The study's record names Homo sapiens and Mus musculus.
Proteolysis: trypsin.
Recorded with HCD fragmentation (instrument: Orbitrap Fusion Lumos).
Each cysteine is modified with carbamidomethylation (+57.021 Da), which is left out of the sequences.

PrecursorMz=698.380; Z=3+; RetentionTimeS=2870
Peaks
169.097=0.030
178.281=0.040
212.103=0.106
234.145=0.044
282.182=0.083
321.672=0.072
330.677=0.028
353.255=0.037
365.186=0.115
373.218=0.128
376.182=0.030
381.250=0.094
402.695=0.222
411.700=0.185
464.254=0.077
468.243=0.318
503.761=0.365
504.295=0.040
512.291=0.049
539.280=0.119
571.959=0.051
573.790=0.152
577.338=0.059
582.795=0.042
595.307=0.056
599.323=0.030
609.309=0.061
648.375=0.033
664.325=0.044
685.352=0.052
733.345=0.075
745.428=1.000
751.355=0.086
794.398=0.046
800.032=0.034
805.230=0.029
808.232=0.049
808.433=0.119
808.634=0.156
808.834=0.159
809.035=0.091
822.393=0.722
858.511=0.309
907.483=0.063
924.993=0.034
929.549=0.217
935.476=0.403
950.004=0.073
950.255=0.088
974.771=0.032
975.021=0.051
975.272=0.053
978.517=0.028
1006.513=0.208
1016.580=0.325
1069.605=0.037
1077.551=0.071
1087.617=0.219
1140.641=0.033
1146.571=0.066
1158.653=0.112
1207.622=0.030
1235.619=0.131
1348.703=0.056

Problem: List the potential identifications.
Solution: RYAICSALAASALPALVMSK
Confidence in the match: high, 99%

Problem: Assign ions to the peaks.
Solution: 169.097 -> internal PA; 234.145 -> y2; 282.182 -> internal ALP; 365.186 -> y3; 373.218 -> y7^2; 376.182 -> b6^2; 381.250 -> internal PALV; 402.695 -> b7-H2O^2; 411.700 -> b7^2; 464.254 -> y4; 468.243 -> b8^2; 503.761 -> b9^2; 504.295 -> b4; 512.291 -> internal PALVM; 539.280 -> b10^2; 573.790 -> b11-H2O^2; 577.338 -> y5; 582.795 -> b11^2; 599.323 -> internal PALVMS; 609.309 -> b12-H2O^2; 648.375 -> y6; 664.325 -> b5; 733.345 -> b6-H2O; 745.428 -> y7; 751.355 -> b6; 794.398 -> a7; 822.393 -> b7; 858.511 -> y8; 907.483 -> a8; 929.549 -> y9; 935.476 -> b8; 978.517 -> a9; 1006.513 -> b9; 1016.580 -> y10; 1069.605 -> y11-H2O; 1077.551 -> b10; 1087.617 -> y11; 1140.641 -> y12-H2O; 1146.571 -> b11-H2O; 1158.653 -> y12; 1207.622 -> a12; 1235.619 -> b12; 1348.703 -> b13

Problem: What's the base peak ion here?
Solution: The identity of the m/z 745.428 peak is y7: the last 7 residues (PALVMSK), charge 1+.